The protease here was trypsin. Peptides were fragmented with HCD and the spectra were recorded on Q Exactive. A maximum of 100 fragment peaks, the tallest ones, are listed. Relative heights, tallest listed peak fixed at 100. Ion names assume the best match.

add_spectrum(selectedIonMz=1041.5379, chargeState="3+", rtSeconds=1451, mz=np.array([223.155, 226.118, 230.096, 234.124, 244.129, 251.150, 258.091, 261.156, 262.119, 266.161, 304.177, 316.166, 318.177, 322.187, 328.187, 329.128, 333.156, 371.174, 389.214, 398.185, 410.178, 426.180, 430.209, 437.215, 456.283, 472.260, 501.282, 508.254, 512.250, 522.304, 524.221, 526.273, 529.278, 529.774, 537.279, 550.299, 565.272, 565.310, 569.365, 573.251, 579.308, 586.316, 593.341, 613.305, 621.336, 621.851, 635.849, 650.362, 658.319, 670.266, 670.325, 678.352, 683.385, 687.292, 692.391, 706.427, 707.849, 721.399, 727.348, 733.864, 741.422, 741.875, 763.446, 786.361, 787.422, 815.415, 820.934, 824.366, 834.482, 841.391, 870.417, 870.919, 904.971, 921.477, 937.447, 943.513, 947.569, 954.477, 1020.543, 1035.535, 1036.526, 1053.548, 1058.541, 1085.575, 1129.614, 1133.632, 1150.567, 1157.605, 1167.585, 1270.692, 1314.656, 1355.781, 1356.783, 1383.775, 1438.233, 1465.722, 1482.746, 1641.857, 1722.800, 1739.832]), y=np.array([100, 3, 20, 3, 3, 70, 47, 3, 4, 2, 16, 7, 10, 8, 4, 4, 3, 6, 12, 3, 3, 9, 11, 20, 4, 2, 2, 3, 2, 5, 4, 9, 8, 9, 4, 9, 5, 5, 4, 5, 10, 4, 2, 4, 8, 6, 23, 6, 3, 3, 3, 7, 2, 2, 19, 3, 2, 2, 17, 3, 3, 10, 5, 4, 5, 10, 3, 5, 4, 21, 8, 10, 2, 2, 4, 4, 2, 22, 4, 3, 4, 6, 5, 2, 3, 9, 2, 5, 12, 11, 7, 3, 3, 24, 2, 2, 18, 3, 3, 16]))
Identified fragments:
261.156,y2 +NK
318.177,y3 +G
389.214,y4 +A
526.273,y5 +H
613.305,y6 +S
670.325,y7 +G
727.348,y8 +G
841.391,y9 +N
954.477,y10 +I
1053.548,y11 +V
1167.585,y12 +N
1314.656,y13 +F
1482.746,y15 +PA
741.875,y15^2
1739.832,y17 +PC[+57.0215]
870.417,y17^2
251.150,b2 +HI
322.187,b3 +A
437.215,b4 +D
550.299,b5 +L
621.336,b6 +A
678.352,b7 +G
815.415,b8 +H
943.513,b9 +K
472.260,b9^2
1058.541,b10 +D
529.774,b10^2
1157.605,b11 +V
579.308,b11^2
1270.692,b12 +I
635.849,b12^2
1383.775,b13 +L
692.391,b13^2
820.934,b15^2 +PC[+57.0215]
904.971,b17^2 +PA
1035.535,b19^2 +FN
244.129,y2-17
824.366,y9-17
937.447,y10-17
1036.526,y11-17
1150.567,y12-17
1465.722,y15-17
1722.800,y17-17
304.177,b3-18
683.385,b13-18^2
223.155,a2
522.304,a5
593.341,a6
650.362,a7
787.422,a8
1129.614,a11
1355.781,a13
230.096,internal PC[+57.0215]-28
234.124,internal FN-28
258.091,internal PC[+57.0215]
262.119,internal FN
266.161,internal HK
316.166,internal PAF
328.187,internal DVI
329.128,internal C[+57.0215]PA
333.156,internal AFN
371.174,internal LPC[+57.0215]
426.180,internal PC[+57.0215]PA
430.209,internal PAFN
456.283,internal KDVI
529.278,internal PAFNV
573.251,internal PC[+57.0215]PAF
687.292,internal PC[+57.0215]PAFN
870.919,y17^2 13C
1356.783,a13 13C
Peptide call: HIADLAGHKDVILPC[+57.0215]PAFNVINGGSHAGNK - almost certain
PTMs: carbamidomethylation on C15; Molecular formula: C137H216N42O40S; Precursor mass error: +1.2 ppm; Matched intensity: 88%; Order not fixed by the main ion series: H1-I2, P14-C15, P16-A17, N29-K30